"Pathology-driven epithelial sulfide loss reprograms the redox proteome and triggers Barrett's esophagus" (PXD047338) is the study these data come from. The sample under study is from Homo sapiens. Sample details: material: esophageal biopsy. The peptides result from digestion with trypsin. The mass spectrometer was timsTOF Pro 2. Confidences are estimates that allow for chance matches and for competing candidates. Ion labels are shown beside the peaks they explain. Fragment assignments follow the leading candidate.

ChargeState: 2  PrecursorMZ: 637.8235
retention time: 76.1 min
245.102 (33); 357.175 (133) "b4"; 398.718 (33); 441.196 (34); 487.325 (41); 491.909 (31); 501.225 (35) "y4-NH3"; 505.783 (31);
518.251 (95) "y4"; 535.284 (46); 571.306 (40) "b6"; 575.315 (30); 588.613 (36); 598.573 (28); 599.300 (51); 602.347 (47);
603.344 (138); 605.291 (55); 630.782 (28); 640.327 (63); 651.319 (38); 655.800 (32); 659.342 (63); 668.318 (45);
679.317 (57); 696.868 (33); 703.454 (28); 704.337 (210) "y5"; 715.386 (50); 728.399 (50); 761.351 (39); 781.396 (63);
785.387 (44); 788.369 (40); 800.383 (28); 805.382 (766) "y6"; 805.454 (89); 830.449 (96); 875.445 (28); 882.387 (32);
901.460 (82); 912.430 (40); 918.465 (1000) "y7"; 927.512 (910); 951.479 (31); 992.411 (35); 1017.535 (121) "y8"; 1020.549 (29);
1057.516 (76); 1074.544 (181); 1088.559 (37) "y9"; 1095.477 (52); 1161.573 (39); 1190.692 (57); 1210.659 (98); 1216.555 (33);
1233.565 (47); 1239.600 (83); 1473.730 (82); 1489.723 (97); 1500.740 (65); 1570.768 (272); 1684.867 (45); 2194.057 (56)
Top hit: DAAVLTWDVER
Match confidence: 99%
Formula: C56H87N15O19; Precursor error: +1.7 ppm; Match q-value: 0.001; Protein's organism: Homo sapiens; Precursor neutral mass: 1273.632 Da; Order taken from the database: D1-A2, D8-R11